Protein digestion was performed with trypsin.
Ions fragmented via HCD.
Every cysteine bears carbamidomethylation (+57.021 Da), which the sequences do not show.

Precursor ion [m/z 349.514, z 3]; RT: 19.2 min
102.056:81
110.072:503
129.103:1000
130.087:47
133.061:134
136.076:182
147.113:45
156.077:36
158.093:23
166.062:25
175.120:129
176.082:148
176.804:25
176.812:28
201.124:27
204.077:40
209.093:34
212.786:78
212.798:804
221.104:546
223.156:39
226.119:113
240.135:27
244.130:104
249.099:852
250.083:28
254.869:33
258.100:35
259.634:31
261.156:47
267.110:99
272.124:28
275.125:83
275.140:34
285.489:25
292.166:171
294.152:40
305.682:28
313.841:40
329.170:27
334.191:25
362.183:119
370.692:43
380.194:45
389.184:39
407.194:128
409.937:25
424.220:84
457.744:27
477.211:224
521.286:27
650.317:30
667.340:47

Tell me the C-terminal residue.
N, that is, asparagine.

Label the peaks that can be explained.
133.061 (y1 +N) | 261.156 (y2 +K) | 424.220 (y3 +Y) | 667.340 (y5 +DK) | 267.110 (b2 +EH) | 380.194 (b3 +I) | 457.744 (b7++) | 244.130 (y2-NH3) | 407.194 (y3-NH3) | 650.317 (y5-NH3) | 249.099 (b2-H2O) | 362.183 (b3-H2O) | 477.211 (b4-H2O) | 102.056 (a1) | 292.166 (int. KY) | 110.072 (H immonium) | 136.076 (Y immonium)

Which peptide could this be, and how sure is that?
EHIDKYKN
Confidence in the match: 99%
Also possible: none found

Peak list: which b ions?
b2, b3 and b7.

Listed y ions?
y1, y2, y3 and y5.